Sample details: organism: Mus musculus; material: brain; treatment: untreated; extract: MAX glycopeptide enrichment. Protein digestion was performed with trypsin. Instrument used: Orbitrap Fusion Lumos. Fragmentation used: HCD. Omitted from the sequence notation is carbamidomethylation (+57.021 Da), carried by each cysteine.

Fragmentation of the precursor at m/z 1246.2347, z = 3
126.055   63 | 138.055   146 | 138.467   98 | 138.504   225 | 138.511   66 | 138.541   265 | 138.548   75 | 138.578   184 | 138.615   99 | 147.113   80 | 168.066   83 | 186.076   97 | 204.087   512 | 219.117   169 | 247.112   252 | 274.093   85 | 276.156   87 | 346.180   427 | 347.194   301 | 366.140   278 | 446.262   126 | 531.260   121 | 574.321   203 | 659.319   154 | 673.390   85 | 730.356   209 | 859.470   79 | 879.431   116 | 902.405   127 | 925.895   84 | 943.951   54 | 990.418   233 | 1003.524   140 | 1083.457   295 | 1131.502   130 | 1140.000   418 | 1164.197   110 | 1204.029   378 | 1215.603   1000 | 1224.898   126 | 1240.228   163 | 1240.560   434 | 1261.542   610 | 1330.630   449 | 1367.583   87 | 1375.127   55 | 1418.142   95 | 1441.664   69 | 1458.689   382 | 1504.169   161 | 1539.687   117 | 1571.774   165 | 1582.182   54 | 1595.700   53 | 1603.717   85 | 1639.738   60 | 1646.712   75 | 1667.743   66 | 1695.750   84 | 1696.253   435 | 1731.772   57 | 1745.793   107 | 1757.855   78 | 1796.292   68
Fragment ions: 147.113 = y_1; 276.156 = y_2; 347.194 = y_3; 446.262 = y_4; 574.321 = y_5; 673.390 = y_6; 859.470 = y_7; 1003.524 = y_9; 1215.603 = y_11; 1330.630 = y_12; 1458.689 = y_13; 1571.774 = y_14; 1757.855 = y_15; 879.431 = y_15^2; 943.951 = y_16^2; 1418.142 = y_25^2; 1504.169 = y_27^2; 1539.687 = y_28^2; 1603.717 = y_29^2; 1667.743 = y_31^2; 1696.253 = y_32^2; 1745.793 = y_33^2; 1164.197 = y_33^3; 247.112 = b_2; 346.180 = b_3; 531.260 = b_6; 659.319 = b_7; 730.356 = b_8; 902.405 = b_10; 925.895 = b_19^2; 990.418 = b_20^2; 1083.457 = b_21^2; 1140.000 = b_22^2; 1204.029 = b_23^2; 1261.542 = b_24^2; 1367.583 = b_26^2; 1582.182 = b_30^2; 1695.750 = b_32^2; 1441.664 = y_13-NH3; 219.117 = a_2; 1224.898 = precursor-CH4SO^3; 1240.228 = precursor-H2O^3; 1240.560 = precursor-NH3^3
Suggested sequence: M[Oxidation]VVGGAQAGDSGTYHCTAAEWIQDPDGSWVQVAEK (0.99)
Modified residues: oxidation on M1
Elemental formula: C160H238N44O56S2
Error: +6.8 ppm
Cleavages seen: 21 of 34
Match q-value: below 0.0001
Source protein: Immunoglobulin superfamily member 8 (Igsf8, Q8R366)
Location: 253-287
Organism: Mus musculus
Order not fixed by the main ion series: M1-V2, G5-A6, G9-D10, S11-A19, P25-D26, G27-S28